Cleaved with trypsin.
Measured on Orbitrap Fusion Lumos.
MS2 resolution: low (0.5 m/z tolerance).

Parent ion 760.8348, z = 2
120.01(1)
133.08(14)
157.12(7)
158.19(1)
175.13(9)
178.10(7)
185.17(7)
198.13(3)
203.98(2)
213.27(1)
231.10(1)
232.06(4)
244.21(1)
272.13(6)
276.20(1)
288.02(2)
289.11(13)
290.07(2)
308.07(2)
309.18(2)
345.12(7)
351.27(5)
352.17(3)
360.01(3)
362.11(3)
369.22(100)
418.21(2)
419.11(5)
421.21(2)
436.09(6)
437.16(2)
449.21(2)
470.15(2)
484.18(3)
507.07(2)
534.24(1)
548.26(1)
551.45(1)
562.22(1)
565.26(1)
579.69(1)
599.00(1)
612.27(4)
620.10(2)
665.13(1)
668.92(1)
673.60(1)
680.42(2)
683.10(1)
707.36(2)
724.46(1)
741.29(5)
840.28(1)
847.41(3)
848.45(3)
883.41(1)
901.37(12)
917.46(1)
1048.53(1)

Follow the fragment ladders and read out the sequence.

Precursor m/z 760.8348 at 2+ works out to 1519.655 Da neutral mass.

From a start of water plus a proton (19.018), the y ions read from the C-terminal end:
y1 175.13: +156.11 = R
y2 272.13: +97.00 = P
y3 369.22: +97.09 = P
y4 484.18: +114.96 = D
y5 612.27: +128.09 = K/Q
y6 741.29: +129.02 = E
y7 901.37: +160.08 = C(+57.02)
Beyond the last y ion, up to the whole peptide (MH+): 619.29 = an unresolved gap

In the b series, reading runs from the N-terminus and begins at a proton (1.007):
b2 185.17: +184.16 = a gap that fits A + L/I, or P + S (order open)
b3 345.12: +159.95 = C(+57.02)

Joining the ladders at b 345.12 and y 901.37: 275.18 = a gap that fits C(+57.02) + D, or F + K/Q, or K/Q + M(+15.99) (order open)

So far the sequence reads {184.16}C[+57.0215]{275.18}C[+57.0215]E(K/Q)DPPR, with masses in place of the unread parts.

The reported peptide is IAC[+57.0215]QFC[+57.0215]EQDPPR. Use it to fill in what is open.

The gap of 184.16 is IA, calculated 184.121.
The gap of 275.18 is QF, calculated 275.127.
Its calculated mass is 1519.655 Da, and the precursor gives 1519.655.

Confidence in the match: very strong
Explained peaks: 175.13 (y1) | 272.13 (y2) | 369.22 (y3) | 484.18 (y4) | 612.27 (y5) | 741.29 (y6) | 901.37 (y7) | 185.17 (b2) | 345.12 (b3) | 351.27 (y3-H2O) | 362.11 (y6-H2O²⁺)